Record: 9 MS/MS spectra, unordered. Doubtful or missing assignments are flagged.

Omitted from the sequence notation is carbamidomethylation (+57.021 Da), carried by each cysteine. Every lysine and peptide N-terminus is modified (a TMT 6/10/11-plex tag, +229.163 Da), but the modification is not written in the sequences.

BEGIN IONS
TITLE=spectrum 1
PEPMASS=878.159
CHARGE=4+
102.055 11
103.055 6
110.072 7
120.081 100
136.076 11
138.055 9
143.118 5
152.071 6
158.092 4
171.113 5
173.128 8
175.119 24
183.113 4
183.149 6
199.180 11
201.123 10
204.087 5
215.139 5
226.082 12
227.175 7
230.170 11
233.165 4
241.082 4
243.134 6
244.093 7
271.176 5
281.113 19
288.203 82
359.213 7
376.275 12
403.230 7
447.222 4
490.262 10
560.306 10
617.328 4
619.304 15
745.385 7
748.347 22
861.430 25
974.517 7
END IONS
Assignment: none found

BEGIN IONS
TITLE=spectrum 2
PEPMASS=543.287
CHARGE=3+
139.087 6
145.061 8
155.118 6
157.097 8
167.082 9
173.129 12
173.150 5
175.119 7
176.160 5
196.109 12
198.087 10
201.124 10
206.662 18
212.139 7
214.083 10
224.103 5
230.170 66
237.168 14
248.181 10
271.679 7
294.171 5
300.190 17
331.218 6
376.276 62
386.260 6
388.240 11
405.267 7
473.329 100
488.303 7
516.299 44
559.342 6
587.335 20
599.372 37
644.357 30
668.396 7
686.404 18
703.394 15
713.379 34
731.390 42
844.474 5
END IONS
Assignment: no confident match

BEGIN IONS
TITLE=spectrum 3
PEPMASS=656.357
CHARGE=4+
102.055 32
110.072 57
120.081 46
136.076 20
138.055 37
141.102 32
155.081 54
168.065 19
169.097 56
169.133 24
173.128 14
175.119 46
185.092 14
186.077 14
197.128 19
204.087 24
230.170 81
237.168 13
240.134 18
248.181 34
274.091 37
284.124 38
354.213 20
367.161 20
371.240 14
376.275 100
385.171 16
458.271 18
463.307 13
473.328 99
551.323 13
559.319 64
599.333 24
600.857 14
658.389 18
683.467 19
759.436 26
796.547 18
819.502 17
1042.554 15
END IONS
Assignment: none found

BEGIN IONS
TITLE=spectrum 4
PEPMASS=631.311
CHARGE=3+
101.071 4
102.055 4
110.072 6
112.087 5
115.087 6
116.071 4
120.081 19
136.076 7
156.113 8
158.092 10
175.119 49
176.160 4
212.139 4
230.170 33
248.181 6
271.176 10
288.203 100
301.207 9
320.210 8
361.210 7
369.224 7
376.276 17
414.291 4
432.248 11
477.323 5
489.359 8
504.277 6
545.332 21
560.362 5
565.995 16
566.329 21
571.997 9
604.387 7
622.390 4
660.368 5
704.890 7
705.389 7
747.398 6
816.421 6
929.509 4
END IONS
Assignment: ALS[Phospho]RQLS[Phospho]SGVSEIR
How sure: 85%
Could also be: ALS[Phospho]RQLSS[Phospho]GVSEIR (10%)
Too few site-determining ions to place the modification firmly.
PTMs: phosphorylation on S3 and phosphorylation on S7
Fragment annotation for the leading candidate:
101.071: imm(Q)
102.055: imm(E)
112.087: imm(R-NH3)
158.092: y1-NH3
175.119: y1
230.170: whole tag
271.176: y2-NH3
288.203: y2
301.207: b1
320.210: b4-H3PO4²⁺
414.291: b2
504.277: y4
660.368: y6
747.398: y7
816.421: y8-H3PO4
929.509: y9-H3PO4

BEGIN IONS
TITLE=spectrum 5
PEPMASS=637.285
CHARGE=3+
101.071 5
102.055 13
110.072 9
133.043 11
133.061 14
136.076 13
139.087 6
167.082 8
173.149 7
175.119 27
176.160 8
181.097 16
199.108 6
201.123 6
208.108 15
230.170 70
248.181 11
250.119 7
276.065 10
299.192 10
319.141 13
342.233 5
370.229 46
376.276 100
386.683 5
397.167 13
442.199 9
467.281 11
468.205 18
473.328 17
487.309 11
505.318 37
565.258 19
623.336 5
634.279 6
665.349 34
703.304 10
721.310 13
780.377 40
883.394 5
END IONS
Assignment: S[Phospho]APSS[Phospho]PTLDCEK
How sure: 60%
Could also be: S[Phospho]APS[Phospho]SPTLDCEK (35%)
Too few site-determining ions to place the modification firmly.
Fragment annotation for the leading candidate:
102.055: imm(E)
133.043: imm(C(cam))
181.097: int. PT-H2O
199.108: int. PT
230.170: whole tag
276.065: int. DC
370.229: b2-H3PO4
376.276: y1
397.167: b1
467.281: b3-H3PO4
468.205: b2
487.309: y2-H2O
505.318: y2
565.258: b3
634.279: b4-H2O
665.349: y3
721.310: b5-H3PO4
780.377: y4

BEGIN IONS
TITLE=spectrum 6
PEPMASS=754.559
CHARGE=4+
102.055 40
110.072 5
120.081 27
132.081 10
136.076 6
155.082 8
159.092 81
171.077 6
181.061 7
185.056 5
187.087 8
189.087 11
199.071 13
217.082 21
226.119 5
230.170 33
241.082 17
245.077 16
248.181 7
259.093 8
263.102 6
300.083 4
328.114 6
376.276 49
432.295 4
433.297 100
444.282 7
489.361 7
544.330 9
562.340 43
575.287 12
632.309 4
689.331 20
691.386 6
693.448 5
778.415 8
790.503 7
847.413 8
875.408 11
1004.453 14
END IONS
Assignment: no confident match

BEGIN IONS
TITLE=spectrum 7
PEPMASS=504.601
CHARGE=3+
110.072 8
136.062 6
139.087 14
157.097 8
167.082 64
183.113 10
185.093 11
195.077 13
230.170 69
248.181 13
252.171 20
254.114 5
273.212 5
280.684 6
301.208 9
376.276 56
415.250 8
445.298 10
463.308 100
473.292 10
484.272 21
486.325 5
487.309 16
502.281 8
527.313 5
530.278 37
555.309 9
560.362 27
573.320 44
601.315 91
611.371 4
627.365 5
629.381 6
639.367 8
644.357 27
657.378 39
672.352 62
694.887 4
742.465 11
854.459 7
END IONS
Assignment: none found

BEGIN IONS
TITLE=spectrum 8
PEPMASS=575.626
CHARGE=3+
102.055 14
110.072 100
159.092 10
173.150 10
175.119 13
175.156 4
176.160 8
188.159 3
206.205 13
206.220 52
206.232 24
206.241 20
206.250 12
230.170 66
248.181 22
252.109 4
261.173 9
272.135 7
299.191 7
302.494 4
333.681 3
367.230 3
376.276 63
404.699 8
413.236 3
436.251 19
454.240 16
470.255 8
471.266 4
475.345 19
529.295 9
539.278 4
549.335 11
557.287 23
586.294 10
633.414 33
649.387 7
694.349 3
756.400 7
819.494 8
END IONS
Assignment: GGS[Phospho]GSHNWGTVK
How sure: 70%
Could also be: GGSGS[Phospho]HNWGTVK (20%)
Too few site-determining ions to place the modification firmly.
Fragment annotation for the leading candidate:
110.072: imm(H)
159.092: imm(W)
230.170: whole tag
252.109: int. HN
376.276: y1
404.699: b7-H3PO4²⁺
413.236: b3-H3PO4
470.255: b4-H3PO4
471.266: b4-H3PO4 iso1
475.345: y2
557.287: b5-H3PO4
633.414: y4
694.349: b6-H3PO4
819.494: y5

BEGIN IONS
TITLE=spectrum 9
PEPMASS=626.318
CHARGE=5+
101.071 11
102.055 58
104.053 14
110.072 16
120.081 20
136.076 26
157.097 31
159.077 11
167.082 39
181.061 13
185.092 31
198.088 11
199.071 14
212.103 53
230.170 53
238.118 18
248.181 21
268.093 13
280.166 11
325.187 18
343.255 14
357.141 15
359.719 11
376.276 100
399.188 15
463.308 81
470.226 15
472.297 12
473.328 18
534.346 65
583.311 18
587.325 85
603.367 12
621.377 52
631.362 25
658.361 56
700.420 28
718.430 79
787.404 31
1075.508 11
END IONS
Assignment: no peptide assigned

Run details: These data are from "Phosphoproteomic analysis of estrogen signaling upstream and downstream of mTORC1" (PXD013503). Origin (species): Homo sapiens. Note that the instrument was Q Exactive.